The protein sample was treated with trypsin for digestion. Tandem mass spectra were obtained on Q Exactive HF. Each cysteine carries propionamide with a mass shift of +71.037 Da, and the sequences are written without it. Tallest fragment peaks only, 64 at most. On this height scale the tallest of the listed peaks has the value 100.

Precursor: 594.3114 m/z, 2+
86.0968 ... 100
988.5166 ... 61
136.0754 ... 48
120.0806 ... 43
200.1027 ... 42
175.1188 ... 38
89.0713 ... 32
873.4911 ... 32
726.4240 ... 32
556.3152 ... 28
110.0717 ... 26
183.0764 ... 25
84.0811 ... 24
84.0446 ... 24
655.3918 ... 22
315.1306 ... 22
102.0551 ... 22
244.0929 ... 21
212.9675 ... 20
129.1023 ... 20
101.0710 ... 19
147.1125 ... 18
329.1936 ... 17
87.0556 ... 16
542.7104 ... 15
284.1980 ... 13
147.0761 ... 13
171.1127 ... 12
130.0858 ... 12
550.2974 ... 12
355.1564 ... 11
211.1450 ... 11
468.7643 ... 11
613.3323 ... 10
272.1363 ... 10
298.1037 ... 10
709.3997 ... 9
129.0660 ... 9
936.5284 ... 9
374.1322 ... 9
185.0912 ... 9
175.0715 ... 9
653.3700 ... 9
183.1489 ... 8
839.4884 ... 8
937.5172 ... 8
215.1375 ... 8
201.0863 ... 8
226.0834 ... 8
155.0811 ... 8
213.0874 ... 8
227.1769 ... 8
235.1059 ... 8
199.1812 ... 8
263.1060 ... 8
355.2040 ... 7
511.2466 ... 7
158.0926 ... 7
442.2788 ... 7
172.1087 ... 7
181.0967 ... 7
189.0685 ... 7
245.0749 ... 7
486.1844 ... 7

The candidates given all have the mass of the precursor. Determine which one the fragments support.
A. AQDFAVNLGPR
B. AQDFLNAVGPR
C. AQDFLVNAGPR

Option: A; peptide: AQDFAVNLGPR. How many b and y ions match? 10 for A, 8 for B and 8 for C.

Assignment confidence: 99%
Fragment annotation: {"y1": 175.1188, "y3": 329.1936, "y4": 442.2788, "y5": 556.3152, "y6": 655.3918, "y7": 726.4240, "y8": 873.4911, "y9": 988.5166, "b2": 200.1027, "b3": 315.1306, "y1-NH3": 158.0926, "y7-NH3": 709.3997, "y7-NH3^2+": 355.2040, "b2-NH3": 183.0764, "b3-NH3": 298.1037, "a2": 172.1087, "internal GP": 155.0811, "internal AV": 171.1127, "internal QD": 244.0929, "imm. Q-NH3": 84.0446, "imm. L/I": 86.0968, "imm. N": 87.0556, "imm. Q": 101.0710, "imm. F": 120.0806}